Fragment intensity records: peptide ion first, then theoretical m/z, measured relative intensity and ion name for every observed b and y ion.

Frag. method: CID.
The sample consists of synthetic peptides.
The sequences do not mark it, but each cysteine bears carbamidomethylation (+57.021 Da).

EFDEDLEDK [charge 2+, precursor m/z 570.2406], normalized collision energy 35
* 262.140 35 "y2"
* 277.118 5 "b2"
* 310.150 1 "y5²⁺"
* 391.182 56 "y3"
* 392.145 6 "b3"
* 432.185 15 "y7²⁺"
* 504.266 39 "y4"
* 521.188 5 "b4"
* 619.293 100 "y5"
* 636.215 3 "b5"
* 748.336 21 "y6"
* 749.299 4 "b6"
* 863.363 28 "y7"
* 878.341 5 "b7"
* 993.368 4 "b8"
* 1010.431 3 "y8"

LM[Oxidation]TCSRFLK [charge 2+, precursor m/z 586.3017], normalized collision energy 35
* 260.197 8 "y2"
* 261.127 14 "b2"
* 362.174 7 "b3"
* 405.718 2 "y6²⁺"
* 407.265 8 "y3"
* 456.242 14 "y7²⁺"
* 456.707 12 "b7²⁺"
* 513.249 15 "b8²⁺"
* 522.205 7 "b4"
* 529.760 41 "y8²⁺"
* 563.366 24 "y4"
* 650.398 22 "y5"
* 765.338 14 "b6"
* 810.429 22 "y6"
* 911.477 100 "y7"
* 912.407 63 "b7"
* 1025.491 69 "b8"

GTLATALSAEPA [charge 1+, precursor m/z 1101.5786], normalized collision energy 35
* 628.366 4 "b7"
* 715.398 6 "b8"
* 786.436 10 "b9"
* 915.478 100 "b10"
* 943.509 3 "y10"
* 1012.531 3 "b11"

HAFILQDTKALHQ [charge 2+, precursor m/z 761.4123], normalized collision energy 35
* 284.135 2 "y2"
* 356.172 2 "b3"
* 469.256 3 "b4"
* 582.340 3 "b5"
* 596.352 5 "y5"
* 657.364 3 "y11²⁺"
* 688.378 100 "b12²⁺"
* 692.883 3 "y12²⁺"
* 697.399 8 "y6"
* 710.398 2 "b6"
* 812.426 2 "y7"
* 825.425 3 "b7"
* 940.485 2 "y8"
* 1053.569 5 "y9"
* 1054.568 3 "b9"
* 1166.653 3 "y10"
* 1238.689 5 "b11"
* 1313.721 5 "y11"
* 1375.748 27 "b12"

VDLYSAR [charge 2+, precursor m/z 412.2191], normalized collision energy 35
* 175.119 6 "y1"
* 246.156 42 "y2"
* 248.629 2 "y4²⁺"
* 305.171 1 "y5²⁺"
* 362.685 17 "y6²⁺"
* 578.282 8 "b5"
* 649.319 2 "b6"
* 724.362 100 "y6"

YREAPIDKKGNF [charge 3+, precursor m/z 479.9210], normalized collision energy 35
* 166.086 14 "y1"
* 260.629 8 "b4²⁺"
* 280.129 8 "y2"
* 297.174 34 "y5²⁺"
* 309.156 100 "b5²⁺"
* 320.172 6 "b2"
* 337.151 3 "y3"
* 354.687 17 "y6²⁺"
* 365.698 12 "b6²⁺"
* 411.229 5 "y7²⁺"
* 423.211 6 "b7²⁺"
* 449.214 22 "b3"
* 459.756 25 "y8²⁺"
* 465.246 84 "y4"
* 495.274 25 "y9²⁺"
* 520.251 97 "b4"
* 551.306 16 "b9²⁺"
* 559.796 4 "y10²⁺"
* 579.817 10 "b10²⁺"
* 593.341 19 "y5"
* 617.304 9 "b5"
* 636.838 36 "b11²⁺"
* 637.846 51 "y11²⁺"
* 708.367 66 "y6"
* 730.388 18 "b6"
* 821.452 9 "y7"
* 845.415 42 "b7"
* 973.510 4 "b8"

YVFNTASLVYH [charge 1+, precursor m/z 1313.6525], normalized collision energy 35
* 410.207 2 "b3"
* 418.208 12 "y3"
* 524.250 8 "b4"
* 531.293 19 "y4"
* 618.325 42 "y5"
* 625.298 10 "b5"
* 689.362 24 "y6"
* 696.335 14 "b6"
* 783.367 5 "b7"
* 790.409 27 "y7"
* 896.451 53 "b8"
* 904.452 17 "y8"
* 995.520 100 "b9"
* 1051.521 58 "y9"
* 1150.589 2 "y10"
* 1158.583 66 "b10"

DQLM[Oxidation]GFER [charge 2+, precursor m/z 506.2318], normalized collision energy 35
* 175.119 9 "y1"
* 244.093 56 "b2"
* 304.162 15 "y2"
* 357.177 26 "b3"
* 384.689 12 "y6²⁺"
* 448.718 6 "y7²⁺"
* 451.230 7 "y3"
* 561.234 2 "b5"
* 655.287 75 "y5"
* 708.302 6 "b6"
* 768.371 100 "y6"
* 837.345 7 "b7"